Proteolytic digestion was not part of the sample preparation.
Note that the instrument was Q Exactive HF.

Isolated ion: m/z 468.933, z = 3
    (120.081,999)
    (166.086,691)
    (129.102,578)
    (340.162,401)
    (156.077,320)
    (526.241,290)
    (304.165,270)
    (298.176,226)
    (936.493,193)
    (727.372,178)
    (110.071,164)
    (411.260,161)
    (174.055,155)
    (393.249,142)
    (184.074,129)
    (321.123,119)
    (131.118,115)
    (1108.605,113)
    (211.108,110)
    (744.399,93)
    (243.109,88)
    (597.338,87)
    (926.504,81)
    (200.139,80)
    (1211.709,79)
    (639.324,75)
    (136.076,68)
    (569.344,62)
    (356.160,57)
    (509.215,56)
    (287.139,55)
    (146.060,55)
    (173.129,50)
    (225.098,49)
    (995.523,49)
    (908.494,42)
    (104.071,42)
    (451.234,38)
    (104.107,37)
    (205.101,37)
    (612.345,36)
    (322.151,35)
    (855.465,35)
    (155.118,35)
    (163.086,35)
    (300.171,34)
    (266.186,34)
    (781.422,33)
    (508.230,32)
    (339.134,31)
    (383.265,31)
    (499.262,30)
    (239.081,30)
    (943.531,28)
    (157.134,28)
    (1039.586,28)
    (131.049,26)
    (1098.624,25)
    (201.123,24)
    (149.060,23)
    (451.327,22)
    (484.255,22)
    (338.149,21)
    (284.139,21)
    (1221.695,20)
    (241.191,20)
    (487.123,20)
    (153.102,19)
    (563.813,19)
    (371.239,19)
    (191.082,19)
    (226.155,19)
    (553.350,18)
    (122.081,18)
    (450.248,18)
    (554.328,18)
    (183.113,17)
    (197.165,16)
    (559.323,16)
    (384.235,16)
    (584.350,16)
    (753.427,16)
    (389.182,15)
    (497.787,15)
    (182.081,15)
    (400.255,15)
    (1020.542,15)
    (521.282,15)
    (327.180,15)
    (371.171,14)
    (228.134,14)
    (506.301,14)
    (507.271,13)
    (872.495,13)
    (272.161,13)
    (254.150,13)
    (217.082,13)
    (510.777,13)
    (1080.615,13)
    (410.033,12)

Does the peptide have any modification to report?
None.

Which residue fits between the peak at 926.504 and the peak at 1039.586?
The step is 113.082; leucine or isoleucine (L/I) has residue mass 113.084 and matches it.

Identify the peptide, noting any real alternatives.
NIRDIDKALSIF (confidence 99%)

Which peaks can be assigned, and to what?
Imm-F	120.081
y1	166.086
a2	200.139
b2-NH3	211.108
b2	228.134
internal-ALS-H2O	254.150
internal-ALS	272.161
b3	384.235
internal-KALS	400.255
b4	499.262
b10²⁺	563.813
a5	584.350
b5	612.345
b6	727.372
b7	855.465
b8-H2O	908.494
b8	926.504
b9	1039.586
b10-H2O	1108.605
b11-H2O	1221.695

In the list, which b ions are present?
b2, b3, b4, b5, b6, b7, b8, b9 and b10.

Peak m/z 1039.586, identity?
That peak, m/z 1039.586, is b9: the first 9 residues (NIRDIDKAL), charge 1+.